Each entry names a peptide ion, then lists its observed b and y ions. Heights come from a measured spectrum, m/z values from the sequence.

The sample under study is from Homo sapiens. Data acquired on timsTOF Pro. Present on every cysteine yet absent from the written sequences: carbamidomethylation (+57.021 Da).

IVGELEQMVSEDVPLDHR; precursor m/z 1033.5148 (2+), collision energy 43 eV
312.178: 62 y2
637.342: 72 y5
736.410: 100 y6
851.437: 11 y7
900.450: 14 b8
1297.620: 38 y11
1429.688: 11 b13
1554.722: 26 y13

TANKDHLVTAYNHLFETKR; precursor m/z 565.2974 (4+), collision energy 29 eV
465.761: 97 y7(2+)
490.762: 91 b9(2+)
530.257: 32 b5
533.304: 63 y4
604.315: 38 y9(2+)
607.812: 85 b11(2+)
667.316: 100 b6
680.373: 26 y5
690.357: 87 y11(2+)
780.400: 65 b7
793.457: 50 y6
864.963: 99 y14(2+)
879.468: 32 b8
1042.532: 34 b18(2+)

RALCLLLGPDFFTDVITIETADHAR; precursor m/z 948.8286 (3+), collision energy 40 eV
246.156: 35 y2
383.215: 38 y3
456.730: 38 y8(2+)
498.242: 53 y4
507.254: 52 y9(2+)
555.310: 17 b10(2+)
563.796: 55 y10(2+)
569.279: 27 y5
614.344: 36 b5
628.845: 44 b11(2+)
670.327: 40 y6
702.379: 22 b12(2+)
721.368: 24 y13(2+)
727.428: 36 b6
794.902: 54 y14(2+)
799.369: 100 y7
810.416: 29 b14(2+)
840.512: 84 b7
859.950: 38 b15(2+)
897.534: 28 b8
912.453: 18 y8
916.492: 23 b16(2+)
1002.987: 79 y18(2+)
1013.501: 50 y9
1023.558: 18 b18(2+)
1109.614: 19 b10
1126.585: 44 y10
1138.603: 42 b20(2+)
1225.654: 36 y11
1252.628: 33 y22(2+)
1256.682: 21 b11
1340.680: 9 y12
1344.689: 17 y24(2+)
1403.750: 9 b12
1441.728: 17 y13
1504.798: 52 b13
1588.797: 19 y14
1619.825: 8 b14

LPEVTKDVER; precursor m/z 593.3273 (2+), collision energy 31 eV
403.230: 33 y3
518.257: 60 y4
540.303: 42 b5
646.352: 8 y5
747.400: 100 y6
783.425: 40 b7
846.468: 17 y7
975.511: 24 y8
1072.563: 16 y9

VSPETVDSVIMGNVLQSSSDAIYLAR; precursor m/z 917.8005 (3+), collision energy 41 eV
246.156: 66 y2
284.160: 13 b3
359.240: 14 y3
413.203: 79 b4
514.251: 59 b5
522.303: 94 y4
605.807: 100 y11(2+)
613.319: 59 b6
635.388: 100 y5
662.349: 83 y12(2+)
706.425: 32 y6
728.346: 56 b7
768.904: 28 y14(2+)
797.415: 31 y15(2+)
815.378: 62 b8
821.452: 96 y7
862.935: 96 y16(2+)
908.484: 70 y8
914.447: 55 b9
919.477: 66 y17(2+)
995.516: 94 y9
1027.531: 58 b10
1082.548: 39 y10
1158.571: 34 b11
1210.606: 79 y11
1283.147: 82 y24(2+)
1323.690: 39 y12
1329.635: 54 b13
1428.704: 63 b14
1541.788: 25 b15
1593.823: 66 y15

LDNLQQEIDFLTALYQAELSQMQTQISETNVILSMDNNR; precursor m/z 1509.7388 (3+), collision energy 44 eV
403.205: 12 y3
456.245: 52 b4
649.272: 13 y5
712.362: 77 b6
736.304: 88 y6
849.388: 52 y7
917.952: 27 y16(2+)
954.489: 47 b8
962.472: 79 y8
981.981: 70 y17(2+)
1061.541: 26 y9
1111.531: 14 y19(2+)
1155.047: 26 y20(2+)
1175.584: 27 y10
1211.589: 62 y21(2+)
1216.584: 26 b10
1276.110: 100 y22(2+)
1276.631: 44 y11
1311.629: 26 y23(2+)
1329.668: 29 b11
1375.658: 57 y24(2+)
1405.674: 44 y12
1430.716: 34 b12
1457.189: 58 y25(2+)
1492.706: 52 y13
1501.753: 26 b13
1513.732: 42 y26(2+)
1549.250: 56 y27(2+)
1599.774: 23 y28(2+)
1605.790: 12 y14
1614.837: 75 b14